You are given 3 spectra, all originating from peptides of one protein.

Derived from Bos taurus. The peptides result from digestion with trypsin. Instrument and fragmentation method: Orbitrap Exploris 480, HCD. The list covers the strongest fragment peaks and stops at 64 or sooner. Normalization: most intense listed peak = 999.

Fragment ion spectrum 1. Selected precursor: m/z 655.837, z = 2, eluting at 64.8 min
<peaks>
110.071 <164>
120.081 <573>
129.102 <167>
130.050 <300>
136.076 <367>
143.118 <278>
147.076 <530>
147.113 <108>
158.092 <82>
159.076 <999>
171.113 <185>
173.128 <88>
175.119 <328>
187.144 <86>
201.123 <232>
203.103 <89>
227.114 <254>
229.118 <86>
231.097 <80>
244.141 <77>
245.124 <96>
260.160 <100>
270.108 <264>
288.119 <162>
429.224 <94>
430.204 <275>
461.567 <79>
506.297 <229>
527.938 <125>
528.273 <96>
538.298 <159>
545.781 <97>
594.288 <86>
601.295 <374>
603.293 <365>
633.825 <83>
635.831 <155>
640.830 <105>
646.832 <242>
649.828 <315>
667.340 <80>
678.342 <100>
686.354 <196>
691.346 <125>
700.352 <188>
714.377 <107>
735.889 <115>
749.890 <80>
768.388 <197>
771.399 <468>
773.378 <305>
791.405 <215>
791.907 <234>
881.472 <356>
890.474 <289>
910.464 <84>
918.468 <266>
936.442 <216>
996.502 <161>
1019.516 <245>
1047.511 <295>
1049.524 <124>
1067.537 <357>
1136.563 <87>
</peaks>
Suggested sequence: SRADLTEYLSR
Assignment confidence: confident
Fragment annotation:
136.076	imm Y
158.092	y1-NH3
175.119	y1
227.114	b2-NH3
244.141	b2
245.124	y2-NH3
430.204	b4
538.298	y4
646.832	p-H2O++
667.340	y5
768.388	y6
773.378	b7
881.472	y7
936.442	b8
996.502	y8
1049.524	b9
1067.537	y9
1136.563	b10

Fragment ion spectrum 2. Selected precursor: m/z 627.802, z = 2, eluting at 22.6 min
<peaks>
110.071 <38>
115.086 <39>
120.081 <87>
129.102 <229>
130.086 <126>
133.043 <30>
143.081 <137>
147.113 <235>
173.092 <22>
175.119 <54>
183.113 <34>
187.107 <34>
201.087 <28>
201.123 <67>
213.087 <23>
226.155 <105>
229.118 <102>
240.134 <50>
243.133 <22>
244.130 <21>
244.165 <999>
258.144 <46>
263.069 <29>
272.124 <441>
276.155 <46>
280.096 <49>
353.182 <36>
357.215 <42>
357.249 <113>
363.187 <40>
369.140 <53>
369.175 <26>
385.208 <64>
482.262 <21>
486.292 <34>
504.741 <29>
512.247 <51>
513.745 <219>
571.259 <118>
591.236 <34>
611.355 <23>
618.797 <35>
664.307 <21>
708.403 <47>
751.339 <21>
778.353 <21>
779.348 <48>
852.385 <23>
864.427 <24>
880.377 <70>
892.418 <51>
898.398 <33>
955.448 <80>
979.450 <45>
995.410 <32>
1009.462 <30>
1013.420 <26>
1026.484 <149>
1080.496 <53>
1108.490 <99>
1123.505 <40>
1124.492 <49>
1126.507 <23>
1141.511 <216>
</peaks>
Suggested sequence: IDAGSRYESEK
Assignment confidence: confident
Fragment annotation:
129.102	y1-H2O
130.086	y1-NH3
147.113	y1
201.123	a2
229.118	b2
258.144	y2-H2O
276.155	y2
363.187	y3
504.741	y9-H2O++
513.745	y9++
571.259	y10++
618.797	p-H2O++
892.418	b8
955.448	y8
979.450	b9
1009.462	y9-NH3
1026.484	y9
1080.496	a10
1108.490	b10
1123.505	y10-H2O
1124.492	y10-NH3
1141.511	y10

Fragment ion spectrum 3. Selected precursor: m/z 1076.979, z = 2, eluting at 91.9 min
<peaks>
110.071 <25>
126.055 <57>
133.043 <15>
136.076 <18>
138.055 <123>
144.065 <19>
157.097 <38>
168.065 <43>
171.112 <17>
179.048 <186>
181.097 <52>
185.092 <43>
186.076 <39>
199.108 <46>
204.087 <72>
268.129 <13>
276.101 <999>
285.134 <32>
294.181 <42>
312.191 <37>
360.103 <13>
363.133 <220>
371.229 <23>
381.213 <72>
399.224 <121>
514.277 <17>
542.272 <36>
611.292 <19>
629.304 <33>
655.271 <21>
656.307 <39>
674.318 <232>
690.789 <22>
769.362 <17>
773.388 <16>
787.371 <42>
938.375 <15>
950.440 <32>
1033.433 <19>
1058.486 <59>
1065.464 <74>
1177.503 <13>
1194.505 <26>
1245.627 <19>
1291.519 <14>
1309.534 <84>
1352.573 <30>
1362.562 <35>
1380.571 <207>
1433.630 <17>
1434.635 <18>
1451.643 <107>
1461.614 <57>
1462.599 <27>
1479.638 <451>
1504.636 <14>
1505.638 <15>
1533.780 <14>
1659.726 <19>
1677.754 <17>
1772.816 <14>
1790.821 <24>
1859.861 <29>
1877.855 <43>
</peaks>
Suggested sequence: HFSGLSGTYDEDAVPTLSPC[Carbamidomethyl]
Assignment confidence: confident
Fragment annotation:
110.071	imm H
133.043	imm C(cam)
136.076	imm Y
157.097	int SP-CO
171.112	int GL
179.048	y1
181.097	int PT-H2O
185.092	int SP
199.108	int PT
276.101	y2
285.134	b2
294.181	int PTL-H2O
312.191	int PTL
360.103	int DED
363.133	y3
399.224	int PTLS
514.277	a5
542.272	b5
611.292	b6-H2O
629.304	b6
655.271	b12++
656.307	y6-H2O
674.318	y6
690.789	b13++
769.362	b8-H2O
773.388	y7
787.371	b8
950.440	b9
1065.464	b10
1194.505	b11
1291.519	b12-H2O
1309.534	b12
1352.573	a13
1362.562	b13-H2O
1380.571	b13
1451.643	a14
1479.638	b14
1659.726	b16-H2O
1772.816	b17-H2O
1790.821	b17
1877.855	b18

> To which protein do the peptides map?
Cytochrome b-c1 complex subunit 1, mitochondrial (UQCRC1, P31800).

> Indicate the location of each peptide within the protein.
IDAGSRYESEK (75-85), SRADLTEYLSR (212-222), HFSGLSGTYDEDAVPTLSPC (249-268).

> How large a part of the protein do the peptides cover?
Covered residues: 42/480 (9%).